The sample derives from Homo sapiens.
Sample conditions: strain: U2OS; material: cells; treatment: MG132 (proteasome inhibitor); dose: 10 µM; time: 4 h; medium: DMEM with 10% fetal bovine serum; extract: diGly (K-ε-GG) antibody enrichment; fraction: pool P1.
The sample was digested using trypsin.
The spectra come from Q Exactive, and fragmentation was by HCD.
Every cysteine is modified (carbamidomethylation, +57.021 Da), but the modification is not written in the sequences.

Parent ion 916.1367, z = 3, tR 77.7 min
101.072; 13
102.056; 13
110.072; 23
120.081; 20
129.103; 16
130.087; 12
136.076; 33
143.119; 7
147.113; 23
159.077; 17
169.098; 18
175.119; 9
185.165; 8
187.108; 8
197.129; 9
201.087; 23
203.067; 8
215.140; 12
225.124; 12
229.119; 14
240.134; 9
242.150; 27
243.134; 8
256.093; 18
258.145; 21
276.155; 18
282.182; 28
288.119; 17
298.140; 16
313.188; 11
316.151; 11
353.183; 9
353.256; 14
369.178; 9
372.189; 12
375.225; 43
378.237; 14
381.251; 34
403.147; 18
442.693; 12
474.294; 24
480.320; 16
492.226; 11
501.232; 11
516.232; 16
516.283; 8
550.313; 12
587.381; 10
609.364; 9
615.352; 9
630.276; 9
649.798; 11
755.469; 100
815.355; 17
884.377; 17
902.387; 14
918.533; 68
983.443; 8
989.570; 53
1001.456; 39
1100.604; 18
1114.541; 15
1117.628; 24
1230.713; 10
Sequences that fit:
1. K[GG]EEENASVIDSAELQAYPALVVEK - confident, 99%
Chemical formula: C119H192N30O44
Monoisotopic mass: 2745.3709 Da
Precursor mass error: +6.3 ppm
Matched intensity: 86%
Bond coverage: 17 of 23
From protein: DNA-dependent protein kinase catalytic subunit (PRKDC, P78527)
Residues: 3426-3449
Neutral mass: 2745.388 Da
Ion assignments:
755.469  y7
918.533  y8
989.570  y9
375.225  y3
1001.456  b8
381.251  internal-PALV
136.076  imm. Y
282.182  internal-PAL
242.150  internal-LQ
474.294  y4
1117.628  y10
147.113  y1
201.087  internal-AE
258.145  y2-H2O
169.098  internal-PA
403.147  internal-DSAE
276.155  y2
1100.604  y10-NH3
159.077  internal-AS
884.377  b7-H2O
815.355  b6
288.119  internal-SAE
129.103  y1-H2O
298.140  internal-IDS-H2O
480.320  internal-PALVV
1114.541  b9
902.387  b7
378.237  y7^2+
229.119  internal-ID
101.072  imm. Q
102.056  imm. E
372.189  b2
130.087  y1-NH3
550.313  y10-H2O^2+
225.124  internal-EL-H2O
442.693  b7-H2O^2+
215.140  internal-EL-CO
492.226  b8-H2O^2+
501.232  b3
649.798  b11-H2O^2+
313.188  internal-LQA
316.151  internal-IDS
1230.713  y11
587.381  y5
609.364  internal-PALVVE
630.276  b4
243.134  internal-EL
983.443  b8-H2O
203.067  internal-DS
187.108  internal-SV